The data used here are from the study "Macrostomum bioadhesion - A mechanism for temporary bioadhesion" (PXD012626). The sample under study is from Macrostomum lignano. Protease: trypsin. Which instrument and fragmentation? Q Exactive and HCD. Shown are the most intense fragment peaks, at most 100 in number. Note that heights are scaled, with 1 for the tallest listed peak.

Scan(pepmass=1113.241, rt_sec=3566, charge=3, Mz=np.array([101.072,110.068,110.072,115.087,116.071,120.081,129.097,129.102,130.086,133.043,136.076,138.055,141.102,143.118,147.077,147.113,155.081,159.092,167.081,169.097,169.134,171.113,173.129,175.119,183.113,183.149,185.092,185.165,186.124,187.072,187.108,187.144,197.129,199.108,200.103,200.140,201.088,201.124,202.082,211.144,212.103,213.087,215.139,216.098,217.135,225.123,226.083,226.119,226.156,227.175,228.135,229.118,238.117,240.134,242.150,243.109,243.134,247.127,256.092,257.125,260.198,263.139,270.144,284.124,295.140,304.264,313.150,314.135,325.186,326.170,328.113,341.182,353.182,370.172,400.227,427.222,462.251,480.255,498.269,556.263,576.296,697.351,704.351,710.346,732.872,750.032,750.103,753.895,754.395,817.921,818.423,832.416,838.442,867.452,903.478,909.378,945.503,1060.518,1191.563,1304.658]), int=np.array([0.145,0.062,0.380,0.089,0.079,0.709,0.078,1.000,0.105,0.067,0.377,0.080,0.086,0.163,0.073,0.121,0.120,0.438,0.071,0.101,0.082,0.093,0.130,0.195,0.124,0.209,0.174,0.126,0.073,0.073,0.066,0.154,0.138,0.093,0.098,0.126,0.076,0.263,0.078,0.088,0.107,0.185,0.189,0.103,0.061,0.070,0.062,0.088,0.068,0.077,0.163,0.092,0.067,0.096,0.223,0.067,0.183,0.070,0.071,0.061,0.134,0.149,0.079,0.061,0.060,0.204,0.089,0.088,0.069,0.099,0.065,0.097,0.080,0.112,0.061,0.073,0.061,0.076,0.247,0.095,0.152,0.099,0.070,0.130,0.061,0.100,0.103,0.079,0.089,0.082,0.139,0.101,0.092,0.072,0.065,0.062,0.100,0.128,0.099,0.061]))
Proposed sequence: KGPGSAPDKPTDLELQVAQTLMDLQQNSDLK - 0.99
Bond coverage: 19 of 30; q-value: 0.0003; Order taken from the database: K1-G2, P3-S5, P7-D8, P10-E14, A18-T20, S28-D29
Peak assignments:
101.072: immonium Q
129.102: y1-18
130.086: y1-17
147.113: y1
169.097: b2-17
186.124: b2
260.198: y2
427.222: b5
462.251: y4
480.255: b6-18
498.269: b6
576.296: y5
697.351: b14^2
704.351: y6
710.346: b8
753.895: b15^2
754.395: b15^2+i
817.921: b16^2
818.423: b16^2+i
832.416: y7
838.442: b9
867.452: b17^2
945.503: y8
1060.518: y9
1191.563: y10
1304.658: y11